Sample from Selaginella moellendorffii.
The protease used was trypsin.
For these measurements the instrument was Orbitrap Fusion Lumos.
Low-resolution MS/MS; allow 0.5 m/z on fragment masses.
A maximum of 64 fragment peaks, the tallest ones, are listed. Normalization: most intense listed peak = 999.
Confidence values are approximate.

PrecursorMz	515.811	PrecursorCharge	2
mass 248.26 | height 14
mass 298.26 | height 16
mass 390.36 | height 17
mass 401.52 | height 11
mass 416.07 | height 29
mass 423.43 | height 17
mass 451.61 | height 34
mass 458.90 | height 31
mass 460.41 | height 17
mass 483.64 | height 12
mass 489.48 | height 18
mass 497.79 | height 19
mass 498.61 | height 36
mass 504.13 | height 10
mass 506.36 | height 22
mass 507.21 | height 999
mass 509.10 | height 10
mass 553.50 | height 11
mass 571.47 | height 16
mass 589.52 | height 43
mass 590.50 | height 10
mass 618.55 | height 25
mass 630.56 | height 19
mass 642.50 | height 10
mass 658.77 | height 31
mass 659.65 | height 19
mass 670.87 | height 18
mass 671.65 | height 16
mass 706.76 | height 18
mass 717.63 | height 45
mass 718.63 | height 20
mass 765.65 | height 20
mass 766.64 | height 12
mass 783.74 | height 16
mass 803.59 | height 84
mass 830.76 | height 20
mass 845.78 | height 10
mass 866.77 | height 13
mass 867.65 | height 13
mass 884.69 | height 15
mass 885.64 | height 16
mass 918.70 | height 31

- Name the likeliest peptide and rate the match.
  {"EAIKEVITK": "very strong, 99%"}

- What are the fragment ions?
  416.07  y7++
451.61  y8++
507.21  precursor-H2O++
589.52  y5+
590.50  y5+ M+1
717.63  y6+
718.63  y6+ M+1
830.76  y7+